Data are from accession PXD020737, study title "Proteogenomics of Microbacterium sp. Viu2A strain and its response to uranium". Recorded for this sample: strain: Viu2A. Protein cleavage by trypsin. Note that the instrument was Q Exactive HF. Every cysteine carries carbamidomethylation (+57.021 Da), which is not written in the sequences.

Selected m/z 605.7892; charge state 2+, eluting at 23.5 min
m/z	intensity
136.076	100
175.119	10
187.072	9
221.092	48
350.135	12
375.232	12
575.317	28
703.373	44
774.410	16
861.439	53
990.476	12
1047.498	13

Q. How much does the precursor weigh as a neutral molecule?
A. The value is 1209.564 Da, the product of (m/z − 1.00728) and 2.

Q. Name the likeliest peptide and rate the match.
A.
- YGESAQAETVR: 99%

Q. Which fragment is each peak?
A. 175.119 = y1, 375.232 = y3, 575.317 = y5, 703.373 = y6, 774.410 = y7, 861.439 = y8, 990.476 = y9, 1047.498 = y10, 221.092 = b2, 350.135 = b3, 187.072 = int GE, 136.076 = imm(Y)

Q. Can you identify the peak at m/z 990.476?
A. The signal at m/z 990.476 corresponds to y9, namely the last 9 residues (ESAQAETVR), charge 1+.